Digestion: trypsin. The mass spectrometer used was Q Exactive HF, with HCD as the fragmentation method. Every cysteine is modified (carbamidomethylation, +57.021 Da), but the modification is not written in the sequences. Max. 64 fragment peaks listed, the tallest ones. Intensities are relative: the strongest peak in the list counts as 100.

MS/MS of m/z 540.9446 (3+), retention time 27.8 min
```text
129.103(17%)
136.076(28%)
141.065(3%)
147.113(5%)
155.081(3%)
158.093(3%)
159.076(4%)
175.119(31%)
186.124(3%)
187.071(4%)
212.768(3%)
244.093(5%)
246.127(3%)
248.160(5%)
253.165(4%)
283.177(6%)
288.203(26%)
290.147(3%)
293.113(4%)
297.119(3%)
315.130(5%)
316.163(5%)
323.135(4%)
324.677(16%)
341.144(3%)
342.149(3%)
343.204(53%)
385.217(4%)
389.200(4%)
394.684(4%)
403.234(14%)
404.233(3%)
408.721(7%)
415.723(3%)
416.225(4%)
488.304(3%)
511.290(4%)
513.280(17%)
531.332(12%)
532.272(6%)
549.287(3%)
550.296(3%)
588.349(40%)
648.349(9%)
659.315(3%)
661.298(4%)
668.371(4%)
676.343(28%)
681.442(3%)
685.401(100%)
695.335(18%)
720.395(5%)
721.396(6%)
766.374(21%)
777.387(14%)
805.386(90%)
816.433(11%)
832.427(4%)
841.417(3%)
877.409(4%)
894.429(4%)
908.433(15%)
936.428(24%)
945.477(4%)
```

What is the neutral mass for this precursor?
1619.812 Da, which is the difference m/z − 1.00728 multiplied by 3.

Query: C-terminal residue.
Arginine, i.e. R.

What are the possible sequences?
{"IRDQYEMPGKLDR": "99%"}

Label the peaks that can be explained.
136.076 Y immonium, 155.081 internal-PG, 158.093 y1-NH3, 175.119 y1, 186.124 internal-GK, 244.093 internal-DQ, 253.165 b2-NH3, 283.177 internal-PGK, 290.147 y2, 293.113 internal-YE, 343.204 y6++, 385.217 b3, 394.684 b6-NH3++, 403.234 y3, 408.721 y7++, 511.290 internal-PGKLD, 513.280 b4, 531.332 y4, 588.349 y5, 648.349 a5, 659.315 b5-NH3, 668.371 y6-NH3, 676.343 b5, 685.401 y6, 777.387 a6, 805.386 b6, 816.433 y7, 908.433 a7, 936.428 b7, 945.477 y8

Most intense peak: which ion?
Ion y6 is the peak at m/z 685.401: the last 6 residues (PGKLDR), charge 1+.

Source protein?
Titin (Ttn, A2ASS6), residues 33794 to 33806.

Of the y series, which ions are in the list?
y1, y2, y3, y4, y5, y6, y7 and y8.